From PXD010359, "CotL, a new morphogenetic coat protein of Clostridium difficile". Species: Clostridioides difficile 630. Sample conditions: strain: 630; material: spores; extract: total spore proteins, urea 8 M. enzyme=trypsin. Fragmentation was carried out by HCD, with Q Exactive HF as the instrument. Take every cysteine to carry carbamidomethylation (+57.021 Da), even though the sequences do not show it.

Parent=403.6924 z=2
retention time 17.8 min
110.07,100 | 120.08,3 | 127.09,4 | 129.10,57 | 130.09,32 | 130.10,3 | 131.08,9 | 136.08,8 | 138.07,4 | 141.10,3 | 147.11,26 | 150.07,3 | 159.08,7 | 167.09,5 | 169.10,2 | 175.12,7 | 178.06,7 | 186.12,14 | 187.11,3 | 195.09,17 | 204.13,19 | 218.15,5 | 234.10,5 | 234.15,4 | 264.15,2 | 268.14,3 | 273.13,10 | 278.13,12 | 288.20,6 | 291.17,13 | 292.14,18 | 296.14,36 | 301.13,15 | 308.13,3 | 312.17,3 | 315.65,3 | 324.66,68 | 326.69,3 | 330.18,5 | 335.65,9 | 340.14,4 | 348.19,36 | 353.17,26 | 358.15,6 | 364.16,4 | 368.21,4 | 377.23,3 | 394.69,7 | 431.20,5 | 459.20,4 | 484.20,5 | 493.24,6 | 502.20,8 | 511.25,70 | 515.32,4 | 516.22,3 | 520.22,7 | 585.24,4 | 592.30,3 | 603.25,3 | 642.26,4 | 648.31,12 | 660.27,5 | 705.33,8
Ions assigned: y1+ = 147.11, y2+ = 204.13, y3+ = 291.17, y4+ = 348.19, y5+ = 511.25, y6+ = 648.31, y6++ = 324.66, y7+ = 705.33, y7++ = 353.17, b2+ = 159.08, b3+ = 296.14, b4+ = 459.20, b5+ = 516.22, b6+ = 603.25, b7+ = 660.27, y1-H2O+ = 129.10, y1-NH3+ = 130.09, y2-H2O+ = 186.12, y2-NH3+ = 187.11, y4-H2O+ = 330.18, y5-H2O+ = 493.24, y6-H2O++ = 315.65, b3-H2O+ = 278.13, b6-H2O+ = 585.24, b7-H2O+ = 642.26, a2+ = 131.08, a3+ = 268.14, a4+ = 431.20, precursor-H2O++ = 394.69, internal-GH-CO = 167.09, internal-GH = 195.09, internal-HY = 301.13, internal-GHY = 358.15, immonium H = 110.07, immonium Y = 136.08, y1-H2O+ isotope = 130.10
Suggested sequence: TGHYGSGK, probability 0.99
Mods: none; Calculated mass: 805.3719 Da; Precursor error: -2.0 ppm; Bonds covered: 7 of 7; Protein match: Atp/gtp-binding protein (CD630_01140, Q18CK2); Location: 12-19; Species: Clostridioides difficile; Order not fixed by the main ion series: none